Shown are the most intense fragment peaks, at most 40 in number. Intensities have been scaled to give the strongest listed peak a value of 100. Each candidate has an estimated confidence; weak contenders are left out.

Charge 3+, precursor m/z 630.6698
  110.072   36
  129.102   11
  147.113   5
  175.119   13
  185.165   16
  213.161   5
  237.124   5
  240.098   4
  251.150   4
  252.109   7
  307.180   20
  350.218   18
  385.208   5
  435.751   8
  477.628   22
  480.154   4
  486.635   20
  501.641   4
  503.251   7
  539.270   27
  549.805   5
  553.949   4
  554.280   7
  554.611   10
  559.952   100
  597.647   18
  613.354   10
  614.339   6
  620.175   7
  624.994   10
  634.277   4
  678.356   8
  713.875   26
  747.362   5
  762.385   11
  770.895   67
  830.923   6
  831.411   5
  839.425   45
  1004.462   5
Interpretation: VLHNAQEVEKEPGQRR
Confidence: 99%
Chemical formula: C79H132N28O26 | Share of listed intensity explained: 71% | Cleavages seen: 9 of 15 | Protein's organism: Homo sapiens | Observed mass: 1888.988 Da
Peak annotations: 110.07 (immonium H); 175.12 (y1); 185.17 (a2); 213.16 (b2); 251.15 (int LH); 252.11 (int HN); 307.18 (y5 2+); 350.22 (b3); 435.75 (y7 2+); 549.81 (y9 2+); 559.95 (y14 3+); 597.65 (y15 3+); 613.35 (y5); 624.99 (p-NH3 3+); 678.36 (y11 2+); 713.88 (y12 2+); 762.39 (y13-NH3 2+); 770.90 (y13 2+); 839.43 (y14 2+)

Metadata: The biological material was derived from Homo sapiens. The sample: strain: HCC1143; material: cells; extract: HLA class I bound peptides (immunoprecipitation); method: Q Exactive. Peptide fragmentation: HCD.